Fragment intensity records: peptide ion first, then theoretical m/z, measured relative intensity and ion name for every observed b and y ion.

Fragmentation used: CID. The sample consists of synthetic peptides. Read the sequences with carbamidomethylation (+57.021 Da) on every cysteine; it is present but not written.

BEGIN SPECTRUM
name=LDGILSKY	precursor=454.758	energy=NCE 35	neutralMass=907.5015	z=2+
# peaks
[795.425] 9 [y7+];
[727.435] 36 [b7+];
[680.398] 50 [y6+];
[623.376] 4 [y5+];
[599.340] 4 [b6+];
[512.308] 11 [b5+];
[510.292] 100 [y4+];
[399.224] 29 [b4+];
[398.216] 6 [y7++];
[397.208] 32 [y3+];
[364.221] 6 [b7++];
[340.703] 2 [y6++];
[310.176] 7 [y2+];
[286.140] 12 [b3+];
[229.118] 20 [b2+];
[182.081] 28 [y1+]
END SPECTRUM

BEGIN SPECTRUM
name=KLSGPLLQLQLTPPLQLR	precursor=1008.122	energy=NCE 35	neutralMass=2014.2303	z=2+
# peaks
[1841.126] 4 [b17+];
[1774.058] 3 [y16+];
[1728.042] 2 [b16+];
[1687.026] 5 [y15+];
[1630.005] 6 [y14+];
[1599.983] 3 [b15+];
[1532.952] 1 [y13+];
[1419.868] 12 [y12+];
[1389.846] 2 [b13+];
[1306.784] 31 [y11+];
[1292.794] 52 [b12+];
[1191.746] 14 [b11+];
[1178.726] 24 [y10+];
[1078.662] 6 [b10+];
[1065.641] 22 [y9+];
[950.603] 11 [b9+];
[944.075] 4 [y17++];
[937.583] 19 [y8+];
[921.067] 2 [b17++];
[844.017] 1 [y15++];
[837.519] 8 [b8+];
[824.499] 27 [y7+];
[723.451] 100 [y6+];
[709.461] 10 [b7+];
[626.398] 4 [y5+];
[596.377] 3 [b6+];
[416.262] 1 [y3+]
END SPECTRUM

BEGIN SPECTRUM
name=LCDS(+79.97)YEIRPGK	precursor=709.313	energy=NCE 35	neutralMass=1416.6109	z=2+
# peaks
[1271.513] 2 [b10+];
[1144.503] 12 [y9+];
[1117.438] 80 [b8+];
[1029.476] 23 [y8+];
[961.337] 5 [b7+];
[862.478] 28 [y7+];
[848.253] 9 [b6+];
[719.211] 1 [b5+];
[699.415] 53 [y6+];
[652.771] 32 [y10++];
[636.260] 2 [b10++];
[607.749] 7 [b9++];
[572.755] 12 [y9++];
[570.372] 55 [y5+];
[559.223] 3 [b8++];
[556.147] 3 [b4+];
[515.242] 5 [y8++];
[457.288] 100 [y4+];
[431.743] 2 [y7++];
[389.149] 24 [b3+];
[350.211] 4 [y6++];
[301.187] 68 [y3+];
[274.122] 22 [b2+];
[204.134] 2 [y2+]
END SPECTRUM

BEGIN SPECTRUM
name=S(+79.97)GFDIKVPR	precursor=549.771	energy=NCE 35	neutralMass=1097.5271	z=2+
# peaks
[924.423] 2 [b8+];
[827.370] 20 [b7+];
[728.302] 19 [b6+];
[727.446] 42 [y6+];
[612.419] 84 [y5+];
[600.207] 12 [b5+];
[499.335] 82 [y4+];
[487.122] 42 [b4+];
[466.272] 100 [y8++];
[462.715] 2 [b8++];
[437.761] 21 [y7++];
[414.189] 16 [b7++];
[372.096] 26 [b3+];
[371.240] 55 [y3+];
[364.654] 31 [b6++];
[306.713] 6 [y5++];
[272.172] 56 [y2+];
[250.171] 3 [y4++];
[225.027] 1 [b2+];
[175.119] 12 [y1+]
END SPECTRUM

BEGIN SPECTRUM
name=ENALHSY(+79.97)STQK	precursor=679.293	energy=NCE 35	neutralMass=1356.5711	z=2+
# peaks
[1211.473] 18 [b10+];
[1114.493] 4 [y9+];
[1083.414] 4 [b9+];
[1043.456] 15 [y8+];
[982.367] 4 [b8+];
[930.372] 96 [y7+];
[895.335] 3 [b7+];
[793.313] 100 [y6+];
[706.281] 21 [y5+];
[652.305] 77 [b6+];
[614.772] 30 [y10++];
[606.240] 10 [b10++];
[565.273] 24 [b5+];
[557.750] 42 [y9++];
[522.232] 24 [y8++];
[465.689] 46 [y7++];
[463.251] 8 [y4+];
[428.214] 5 [b4+];
[376.219] 5 [y3+];
[315.130] 12 [b3+];
[275.171] 4 [y2+];
[244.093] 3 [b2+]
END SPECTRUM

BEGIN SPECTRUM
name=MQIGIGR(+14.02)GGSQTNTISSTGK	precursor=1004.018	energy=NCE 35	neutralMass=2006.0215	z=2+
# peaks
[1860.923] 5 [b19+];
[1803.902] 9 [b18+];
[1747.930] 6 [y18+];
[1702.854] 16 [b17+];
[1634.846] 14 [y17+];
[1615.822] 38 [b16+];
[1577.824] 6 [y16+];
[1528.790] 100 [b15+];
[1464.740] 17 [y15+];
[1415.706] 26 [b14+];
[1314.658] 26 [b13+];
[1237.602] 30 [y13+];
[1200.615] 17 [b12+];
[1180.580] 3 [y12+];
[1123.559] 6 [y11+];
[1099.568] 28 [b11+];
[1036.527] 5 [y10+];
[971.509] 30 [b10+];
[938.498] 10 [y19++];
[930.965] 5 [b19++];
[908.468] 16 [y9+];
[902.455] 2 [b18++];
[884.477] 8 [b9+];
[874.469] 36 [y18++];
[851.931] 1 [b17++];
[827.456] 12 [b8+];
[817.926] 26 [y17++];
[808.415] 14 [b16++];
[807.421] 15 [y8+];
[789.416] 6 [y16++];
[770.434] 15 [b7+];
[764.899] 8 [b15++];
[732.874] 9 [y15++];
[708.357] 8 [b14++];
[704.363] 2 [y14++];
[693.378] 14 [y7+];
[657.833] 5 [b13++];
[619.305] 2 [y13++];
[600.811] 3 [b12++];
[592.330] 15 [y6+];
[590.794] 1 [y12++];
[550.287] 2 [b11++];
[543.296] 6 [b5+];
[479.246] 47 [y5+];
[430.212] 6 [b4+];
[392.214] 17 [y4+];
[373.190] 1 [b3+];
[305.182] 7 [y3+]
END SPECTRUM

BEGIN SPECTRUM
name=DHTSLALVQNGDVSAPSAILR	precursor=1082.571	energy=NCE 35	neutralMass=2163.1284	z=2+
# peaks
[1990.024] 8 [b20+];
[1912.050] 5 [y19+];
[1876.940] 5 [b19+];
[1811.002] 11 [y18+];
[1763.856] 4 [b18+];
[1723.970] 7 [y17+];
[1692.819] 1 [b17+];
[1610.886] 31 [y16+];
[1539.849] 33 [y15+];
[1508.734] 43 [b15+];
[1437.697] 17 [b14+];
[1426.765] 64 [y14+];
[1350.665] 44 [b13+];
[1327.696] 90 [y13+];
[1251.596] 26 [b12+];
[1199.638] 59 [y12+];
[1136.569] 7 [b11+];
[1028.573] 13 [y10+];
[1025.058] 18 [y20++];
[995.516] 2 [b20++];
[965.505] 30 [b9+];
[956.529] 3 [y19++];
[938.974] 3 [b19++];
[913.547] 59 [y9+];
[906.005] 2 [y18++];
[882.432] 1 [b18++];
[837.446] 83 [b8+];
[814.478] 75 [y8+];
[805.947] 2 [y16++];
[803.397] 2 [b16++];
[738.378] 55 [b7+];
[727.446] 41 [y7+];
[719.352] 1 [b14++];
[656.409] 100 [y6+];
[626.302] 11 [b12++];
[625.294] 36 [b6+];
[559.356] 3 [y5+];
[554.257] 10 [b5+];
[472.324] 3 [y4+];
[441.173] 2 [b4+];
[401.287] 5 [y3+];
[354.141] 4 [b3+]
END SPECTRUM

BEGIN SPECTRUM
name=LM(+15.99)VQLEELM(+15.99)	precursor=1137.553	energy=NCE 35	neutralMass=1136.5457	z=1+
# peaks
[972.507] 100 [b8+];
[877.434] 13 [y7+];
[859.423] 52 [b7+];
[778.365] 9 [y6+];
[730.380] 25 [b6+];
[650.307] 11 [y5+];
[601.338] 13 [b5+];
[537.222] 5 [y4+];
[488.254] 7 [b4+];
[360.195] 1 [b3+]
END SPECTRUM

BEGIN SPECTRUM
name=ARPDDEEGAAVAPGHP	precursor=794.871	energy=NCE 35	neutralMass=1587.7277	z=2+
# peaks
[1361.597] 3 [y14+];
[1336.613] 8 [b14+];
[1182.539] 76 [b12+];
[1149.517] 5 [y12+];
[1111.501] 29 [b11+];
[1034.490] 7 [y11+];
[1012.433] 5 [b10+];
[941.396] 4 [b9+];
[813.337] 4 [b7+];
[776.405] 6 [y9+];
[759.353] 1 [y15++];
[737.339] 100 [b15++];
[684.295] 2 [b6+];
[648.346] 2 [y7+];
[591.773] 3 [b12++];
[556.254] 4 [b11++];
[555.252] 10 [b5+];
[506.720] 4 [b10++];
[478.241] 7 [y5+];
[440.225] 6 [b4+];
[407.204] 18 [y4+];
[310.151] 2 [y3+]
END SPECTRUM